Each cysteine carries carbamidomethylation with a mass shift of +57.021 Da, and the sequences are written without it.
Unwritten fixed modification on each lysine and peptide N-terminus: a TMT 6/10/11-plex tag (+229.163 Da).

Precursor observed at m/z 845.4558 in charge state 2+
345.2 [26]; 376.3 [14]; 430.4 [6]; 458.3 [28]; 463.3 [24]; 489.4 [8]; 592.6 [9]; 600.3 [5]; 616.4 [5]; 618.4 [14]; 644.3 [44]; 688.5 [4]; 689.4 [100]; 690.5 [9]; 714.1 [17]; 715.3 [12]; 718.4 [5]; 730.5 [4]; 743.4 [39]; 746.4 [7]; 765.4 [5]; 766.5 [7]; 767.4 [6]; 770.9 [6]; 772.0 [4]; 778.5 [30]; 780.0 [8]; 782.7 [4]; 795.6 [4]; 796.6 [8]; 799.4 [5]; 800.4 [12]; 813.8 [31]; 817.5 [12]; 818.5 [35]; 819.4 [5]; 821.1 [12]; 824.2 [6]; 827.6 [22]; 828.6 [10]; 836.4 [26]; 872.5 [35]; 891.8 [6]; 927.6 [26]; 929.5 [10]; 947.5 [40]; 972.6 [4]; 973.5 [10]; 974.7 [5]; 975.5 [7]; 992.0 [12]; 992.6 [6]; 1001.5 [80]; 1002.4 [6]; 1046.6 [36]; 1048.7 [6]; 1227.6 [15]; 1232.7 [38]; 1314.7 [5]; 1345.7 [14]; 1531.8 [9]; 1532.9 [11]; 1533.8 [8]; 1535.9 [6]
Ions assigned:
376.3 y(1) +K
463.3 y(2) +S
689.4 y(4) +PE
818.5 y(5) +E
947.5 y(6) +E
1046.6 y(7) +V
1232.7 y(8) +W
1345.7 y(9) +I
345.2 b(1) +D
458.3 b(2) +I
644.3 b(3) +W
743.4 b(4) +V
872.5 b(5) +E
1001.5 b(6) +E
1227.6 b(8) +PE
1314.7 b(9) +S
800.4 y(5)-18
929.5 y(6)-18
430.4 a(2)
616.4 a(3)
973.5 a(6)
836.4 p-18^2+
690.5 y(4) 13C
819.4 y(5) 13C
1002.4 b(6) 13C
Best match: DIWVEEPESK
How sure: confident
Runners-up: n/a
Elemental formula: C71[13C]8H122N14[15N]2O24
Calculated monoisotopic mass: 1688.9027 Da
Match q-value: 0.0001
Source protein: Amine oxidase [flavin-containing] A (Maoa, P21396)
Taxon: Rattus norvegicus

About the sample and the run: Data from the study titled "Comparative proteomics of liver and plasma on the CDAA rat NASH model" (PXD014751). The biological material was derived from Rattus norvegicus. Digestion of the proteins employed trypsin. How were the spectra acquired? On Orbitrap Fusion Lumos, using CID. Fragment m/z values are accurate only to about 0.5.